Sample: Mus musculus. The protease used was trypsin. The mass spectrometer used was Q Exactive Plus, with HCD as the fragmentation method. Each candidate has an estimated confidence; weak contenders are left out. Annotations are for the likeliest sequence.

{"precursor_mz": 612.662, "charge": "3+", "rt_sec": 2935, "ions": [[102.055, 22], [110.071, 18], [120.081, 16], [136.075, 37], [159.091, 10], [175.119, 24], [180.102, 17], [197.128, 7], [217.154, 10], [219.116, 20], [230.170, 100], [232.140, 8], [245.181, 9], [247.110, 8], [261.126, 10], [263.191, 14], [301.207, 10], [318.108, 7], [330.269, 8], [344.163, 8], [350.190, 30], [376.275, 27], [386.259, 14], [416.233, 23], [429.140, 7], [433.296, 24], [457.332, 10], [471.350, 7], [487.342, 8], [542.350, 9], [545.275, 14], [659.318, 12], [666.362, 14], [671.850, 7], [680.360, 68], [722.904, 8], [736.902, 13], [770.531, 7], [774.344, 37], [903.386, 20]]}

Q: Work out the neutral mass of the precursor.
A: 1834.964 Da, calculated as (m/z − 1.00728) × 3.

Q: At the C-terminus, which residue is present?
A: Valine [V].

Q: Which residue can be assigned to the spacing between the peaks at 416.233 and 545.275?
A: The gap comes to 129.042. The residue that fits is glutamate (E), residue mass 129.043.

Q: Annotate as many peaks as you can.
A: 102.06 immonium E; 217.15 y2; 230.17 whole tag; 301.21 b1; 416.23 b2; 545.28 b3; 659.32 b4; 671.85 b8-NH3++; 680.36 b8++; 736.90 b9++; 770.53 y5-CH4SO; 774.34 b5; 903.39 b6

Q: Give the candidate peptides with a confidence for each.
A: (+229.16)-ADENDEVK(+229.16)IM(+15.99)VV (near certain)

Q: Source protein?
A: Golgin subfamily A member 2 (Golga2, Q921M4), residues 988 to 999.

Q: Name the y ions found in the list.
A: y2.